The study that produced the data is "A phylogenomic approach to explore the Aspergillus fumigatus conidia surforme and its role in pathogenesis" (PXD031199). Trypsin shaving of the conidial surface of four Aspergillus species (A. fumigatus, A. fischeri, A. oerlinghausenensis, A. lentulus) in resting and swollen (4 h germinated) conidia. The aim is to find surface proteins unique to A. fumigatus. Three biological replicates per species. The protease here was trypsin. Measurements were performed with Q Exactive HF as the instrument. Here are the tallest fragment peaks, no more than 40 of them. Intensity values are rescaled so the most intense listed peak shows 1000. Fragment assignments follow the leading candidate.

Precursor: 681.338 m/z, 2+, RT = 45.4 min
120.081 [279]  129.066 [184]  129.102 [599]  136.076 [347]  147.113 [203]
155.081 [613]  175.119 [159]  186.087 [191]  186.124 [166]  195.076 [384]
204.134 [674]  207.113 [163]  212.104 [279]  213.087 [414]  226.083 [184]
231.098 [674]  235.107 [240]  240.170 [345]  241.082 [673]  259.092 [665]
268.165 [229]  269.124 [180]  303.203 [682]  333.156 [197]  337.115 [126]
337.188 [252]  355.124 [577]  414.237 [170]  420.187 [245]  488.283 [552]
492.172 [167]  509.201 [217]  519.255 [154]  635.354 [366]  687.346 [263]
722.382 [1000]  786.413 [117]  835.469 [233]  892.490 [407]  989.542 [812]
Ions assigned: y1 +K 147.11, y2 +G 204.13, y3 +V 303.20, y5 +GQ 488.28, y6 +F 635.35, y7 +S 722.38, y8 +I 835.47, y9 +G 892.49, y10 +P 989.54, b2 +EE 259.09, y1-H2O 129.10, y2-H2O 186.12, y4-NH3 414.24, b2-H2O 241.08, b3-H2O 355.12, b5-H2O 509.20, a2 231.10, PG internal 155.08, GQ internal 186.09, SF-CO internal 207.11, NP internal 212.10, SF internal 235.11, PGI internal 268.17, NPG internal 269.12, FGQ internal 333.16, SFGQ internal 420.19, imm(F) 120.08
Candidate sequences:
* EENPGISFGQVGK - 0.99
Theoretical neutral mass: 1360.6623 Da
Intensity explained: 78%
Backbone bonds with an ion: 10 of 12
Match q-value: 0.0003